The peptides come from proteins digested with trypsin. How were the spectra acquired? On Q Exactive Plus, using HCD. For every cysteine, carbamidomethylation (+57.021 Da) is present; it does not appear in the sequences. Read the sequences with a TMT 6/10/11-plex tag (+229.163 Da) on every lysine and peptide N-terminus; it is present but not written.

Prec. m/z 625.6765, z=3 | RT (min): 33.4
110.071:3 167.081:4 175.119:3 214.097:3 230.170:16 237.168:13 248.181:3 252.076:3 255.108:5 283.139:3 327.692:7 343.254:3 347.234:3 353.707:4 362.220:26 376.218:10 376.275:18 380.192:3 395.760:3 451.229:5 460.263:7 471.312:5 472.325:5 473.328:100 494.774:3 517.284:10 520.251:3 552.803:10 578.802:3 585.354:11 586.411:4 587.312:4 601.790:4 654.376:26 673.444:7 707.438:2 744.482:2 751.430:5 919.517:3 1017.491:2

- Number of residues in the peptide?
  The peptide is 13 residues long.

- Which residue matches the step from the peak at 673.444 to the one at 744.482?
  The spacing comes out at 71.038. That corresponds to alanine (A), residue mass 71.037.

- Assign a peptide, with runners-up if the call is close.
  LQNS(ph)PPANASIPK
How sure: confident

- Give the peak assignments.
  473.328 -> y2, 654.376 -> b4-H3PO4, 376.275 -> y1, 230.170 -> intact tag, 237.168 -> y2²⁺, 585.354 -> b3, 673.444 -> y4, 471.312 -> b2, 751.430 -> b5-H3PO4, 451.229 -> int(PPANA), 586.411 -> y3, 380.192 -> int(PPAN), 283.139 -> int(PAN), 919.517 -> b7-H3PO4, 343.254 -> b1, 1017.491 -> b7, 744.482 -> y5

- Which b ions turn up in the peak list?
  b1, b2, b3 and b7.

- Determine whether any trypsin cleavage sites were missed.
  Count: 0.

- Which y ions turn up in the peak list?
  y1, y2, y3, y4 and y5.

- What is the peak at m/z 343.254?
  The peak at m/z 343.254 is assigned to b1, which represents the first residue (L), charge 1+.